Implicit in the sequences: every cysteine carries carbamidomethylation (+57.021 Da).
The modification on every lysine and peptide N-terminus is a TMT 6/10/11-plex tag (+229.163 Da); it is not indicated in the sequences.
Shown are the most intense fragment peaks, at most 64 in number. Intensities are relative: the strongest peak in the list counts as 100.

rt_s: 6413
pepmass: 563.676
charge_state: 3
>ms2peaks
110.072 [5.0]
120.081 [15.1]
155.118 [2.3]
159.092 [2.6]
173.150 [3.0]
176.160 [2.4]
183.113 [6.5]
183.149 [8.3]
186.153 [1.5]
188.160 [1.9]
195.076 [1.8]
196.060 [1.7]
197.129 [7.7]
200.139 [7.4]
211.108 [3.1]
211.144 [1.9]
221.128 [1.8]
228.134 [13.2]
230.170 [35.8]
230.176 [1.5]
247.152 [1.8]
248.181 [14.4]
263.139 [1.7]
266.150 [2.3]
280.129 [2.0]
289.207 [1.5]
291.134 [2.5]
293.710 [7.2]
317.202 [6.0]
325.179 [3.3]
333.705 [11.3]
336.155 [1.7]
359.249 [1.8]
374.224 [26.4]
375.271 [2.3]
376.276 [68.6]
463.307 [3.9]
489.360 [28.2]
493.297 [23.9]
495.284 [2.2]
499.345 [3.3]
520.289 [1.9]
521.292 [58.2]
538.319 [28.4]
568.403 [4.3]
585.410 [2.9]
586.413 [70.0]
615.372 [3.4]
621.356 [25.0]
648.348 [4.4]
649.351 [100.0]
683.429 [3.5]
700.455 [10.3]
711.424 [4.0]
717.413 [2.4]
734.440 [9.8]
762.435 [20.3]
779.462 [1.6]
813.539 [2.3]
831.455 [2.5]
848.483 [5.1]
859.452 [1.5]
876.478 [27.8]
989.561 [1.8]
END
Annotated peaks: 376.276 [y1] | 489.360 [y2] | 586.413 [y3] | 293.710 [y3++] | 700.455 [y4] | 813.539 [y5] | 317.202 [b1] | 374.224 [b2] | 521.292 [b3] | 649.351 [b4] | 762.435 [b5] | 876.478 [b6] | 989.561 [b7] | 359.249 [y1-NH3] | 568.403 [y3-H2O] | 683.429 [y4-NH3] | 859.452 [b6-NH3] | 289.207 [a1] | 493.297 [a3] | 621.356 [a4] | 734.440 [a5] | 848.483 [a6] | 183.149 [int PL-CO] | 200.139 [int IN-CO] | 211.144 [int PL] | 228.134 [int IN] | 120.081 [imm. F] | 230.170 [cleaved tag]
Proposed peptide: SGFQINLNPLK
How sure: 99%
Competing matches: none
Modified residues: only the fixed ones
Theoretical neutral mass: 1688.0027 Da
Share of listed intensity explained: 80%
Cleavages seen: 10 of 10
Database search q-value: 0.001
Protein: Synaptophysin-like protein 1 (SYPL1, Q16563)
Neutral mass: 1688.006 Da
Order not shown by the fragments: none

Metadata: Organism: Homo sapiens. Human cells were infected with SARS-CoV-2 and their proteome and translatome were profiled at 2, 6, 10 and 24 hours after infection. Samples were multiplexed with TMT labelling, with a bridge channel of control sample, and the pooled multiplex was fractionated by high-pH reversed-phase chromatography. Sample details: run type: fraction series; material: cells; fraction: 8. The peptides come from proteins digested with trypsin. Peptides were fragmented with HCD and the spectra were recorded on Q Exactive HF.